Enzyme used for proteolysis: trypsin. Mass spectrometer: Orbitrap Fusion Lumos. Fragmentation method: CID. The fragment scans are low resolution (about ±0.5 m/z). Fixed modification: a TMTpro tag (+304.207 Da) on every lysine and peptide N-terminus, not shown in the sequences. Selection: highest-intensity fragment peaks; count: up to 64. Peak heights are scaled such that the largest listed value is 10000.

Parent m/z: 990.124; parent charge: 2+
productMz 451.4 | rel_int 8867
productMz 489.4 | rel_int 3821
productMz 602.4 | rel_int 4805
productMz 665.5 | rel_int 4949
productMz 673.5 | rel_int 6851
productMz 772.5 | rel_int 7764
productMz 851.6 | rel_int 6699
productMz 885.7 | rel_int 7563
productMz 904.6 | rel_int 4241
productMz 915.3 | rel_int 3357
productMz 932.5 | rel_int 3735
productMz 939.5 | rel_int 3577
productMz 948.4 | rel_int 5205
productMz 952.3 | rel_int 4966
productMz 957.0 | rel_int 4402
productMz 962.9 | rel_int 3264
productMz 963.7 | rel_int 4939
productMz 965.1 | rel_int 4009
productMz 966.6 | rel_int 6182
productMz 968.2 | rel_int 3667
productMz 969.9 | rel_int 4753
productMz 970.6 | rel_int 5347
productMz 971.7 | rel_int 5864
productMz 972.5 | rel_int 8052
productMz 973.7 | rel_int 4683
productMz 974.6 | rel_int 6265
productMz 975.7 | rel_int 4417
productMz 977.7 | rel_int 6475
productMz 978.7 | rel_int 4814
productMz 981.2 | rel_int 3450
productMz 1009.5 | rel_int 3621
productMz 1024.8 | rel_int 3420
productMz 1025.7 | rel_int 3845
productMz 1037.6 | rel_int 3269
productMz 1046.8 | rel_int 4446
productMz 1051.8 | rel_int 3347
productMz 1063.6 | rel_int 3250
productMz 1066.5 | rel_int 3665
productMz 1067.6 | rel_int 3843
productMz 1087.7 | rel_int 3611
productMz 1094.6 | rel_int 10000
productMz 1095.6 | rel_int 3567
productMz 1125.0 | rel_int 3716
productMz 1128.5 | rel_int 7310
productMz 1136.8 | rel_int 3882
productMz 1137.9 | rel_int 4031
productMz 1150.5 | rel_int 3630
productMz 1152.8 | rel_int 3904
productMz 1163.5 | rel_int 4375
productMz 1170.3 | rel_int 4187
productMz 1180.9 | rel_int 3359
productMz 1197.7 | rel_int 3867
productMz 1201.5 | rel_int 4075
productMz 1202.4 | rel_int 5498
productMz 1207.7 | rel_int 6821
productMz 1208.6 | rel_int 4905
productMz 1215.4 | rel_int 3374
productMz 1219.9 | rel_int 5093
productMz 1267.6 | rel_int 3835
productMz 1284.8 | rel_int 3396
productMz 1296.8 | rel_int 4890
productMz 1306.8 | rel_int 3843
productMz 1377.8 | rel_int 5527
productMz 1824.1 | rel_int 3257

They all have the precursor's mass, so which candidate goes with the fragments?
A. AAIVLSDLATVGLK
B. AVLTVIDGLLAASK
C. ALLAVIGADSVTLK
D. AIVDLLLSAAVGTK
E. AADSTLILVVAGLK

C.

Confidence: 99%
Ions assigned:
451.4: y1
489.4: b2
602.4: b3
665.5: y3
673.5: b4
772.5: b5
851.6: y5
885.7: b6
966.6: y6
981.2: precursor-H2O++
1037.6: y7
1094.6: y8
1095.6: y8 13C
1207.7: y9
1208.6: y9 13C
1296.8: b11-H2O
1306.8: y10
1377.8: y11